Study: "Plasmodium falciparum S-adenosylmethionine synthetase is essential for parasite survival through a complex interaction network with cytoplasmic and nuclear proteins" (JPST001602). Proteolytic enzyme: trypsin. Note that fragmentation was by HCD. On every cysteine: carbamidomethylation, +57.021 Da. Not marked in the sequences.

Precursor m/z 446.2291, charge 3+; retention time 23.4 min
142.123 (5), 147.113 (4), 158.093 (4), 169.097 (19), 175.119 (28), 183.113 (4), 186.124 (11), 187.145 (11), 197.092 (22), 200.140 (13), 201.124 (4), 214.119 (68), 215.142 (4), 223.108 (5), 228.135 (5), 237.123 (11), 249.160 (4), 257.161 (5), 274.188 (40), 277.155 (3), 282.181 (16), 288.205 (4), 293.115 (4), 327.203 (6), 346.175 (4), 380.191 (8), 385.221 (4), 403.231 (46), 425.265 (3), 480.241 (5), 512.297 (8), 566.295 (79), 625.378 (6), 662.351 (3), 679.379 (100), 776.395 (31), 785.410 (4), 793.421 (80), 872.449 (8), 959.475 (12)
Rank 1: LTYSSCLSHLR
Confidence: 90%
Close rivals: none in contention
Elemental formula: C57H93N17O18S | Theoretical neutral mass: 1335.6605 Da | Precursor mass error: +3.7 ppm | Bond coverage: 9 of 10 | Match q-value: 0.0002
Identified fragments:
142.123 5 n/a
147.113 4 n/a
158.093 4 y1-NH3
169.097 19 n/a
175.119 28 y1
183.113 4 n/a
186.124 11 n/a
187.145 11 a2
197.092 22 n/a
200.140 13 n/a
201.124 4 n/a
214.119 68 n/a
215.142 4 b2
223.108 5 n/a
228.135 5 n/a
237.123 11 n/a
249.160 4 n/a
257.161 5 n/a
274.188 40 n/a
277.155 3 n/a
282.181 16 n/a
288.205 4 y2
293.115 4 n/a
327.203 6 n/a
346.175 4 n/a
380.191 8 n/a
385.221 4 n/a
403.231 46 n/a
425.265 3 y3
480.241 5 y8²⁺
512.297 8 y4
566.295 79 n/a
625.378 6 y5
662.351 3 n/a
679.379 100 n/a
776.395 31 n/a
785.410 4 y6
793.421 80 n/a
872.449 8 y7
959.475 12 y8
Likely co-fragmented peptide: VNLYEVR/2 at m/z 446.75, with 214.119 b2 | 274.188 y2 | 327.203 b3 | 403.231 y3 | 566.295 y4 | 679.379 y5 | 793.421 y6